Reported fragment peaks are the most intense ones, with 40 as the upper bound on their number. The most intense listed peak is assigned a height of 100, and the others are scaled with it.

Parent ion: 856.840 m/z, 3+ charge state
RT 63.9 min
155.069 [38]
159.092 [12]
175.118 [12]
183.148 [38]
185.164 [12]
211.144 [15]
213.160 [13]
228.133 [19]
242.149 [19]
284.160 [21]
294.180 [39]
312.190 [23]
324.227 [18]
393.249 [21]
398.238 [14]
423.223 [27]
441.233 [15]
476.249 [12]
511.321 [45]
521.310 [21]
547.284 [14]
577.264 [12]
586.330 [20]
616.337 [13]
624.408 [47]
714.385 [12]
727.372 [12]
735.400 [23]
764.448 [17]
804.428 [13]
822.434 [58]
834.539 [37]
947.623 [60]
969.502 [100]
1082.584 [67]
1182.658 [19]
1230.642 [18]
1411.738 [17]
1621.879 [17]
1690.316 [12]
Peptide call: LGIQVLPILPITEVLFSDVQFVK, high
PTMs: none
Calculated monoisotopic mass: 2567.4978 Da
Share of listed intensity explained: 75%
Bonds covered: 11 of 22
Neutral mass: 2567.498 Da
Residues whose order the peaks leave open: L1-V5, P7-I8, P10-I11, T12-V14, D18-V19, F21-K23
What each peak is: int LP-CO (183.15); int VL-CO (185.16); int LP (211.14); int VL (213.16); int QV (228.13); int IQ (242.15); int PIT-H2O (294.18); int PIT (312.19); int LPI (324.23); y3 (393.25); int GIQV (398.24); int PITE (441.23); y8-H2O²⁺ (476.25); b5 (511.32); y4 (521.31); b6 (624.41); y6 (735.40); y7-H2O (804.43); y7 (822.43); b8 (834.54); b9 (947.62); y8 (969.50); y9 (1082.58); y12 (1411.74); y14 (1621.88)

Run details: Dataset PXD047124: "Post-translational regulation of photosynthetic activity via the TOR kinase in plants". The material is from Nicotiana benthamiana. Sample details: material: leaf; treatment: AZD-8055 (TOR inhibitor); dose: 10 µM. The digesting enzyme was trypsin. Fragment spectra were generated by HCD and measured on Q Exactive.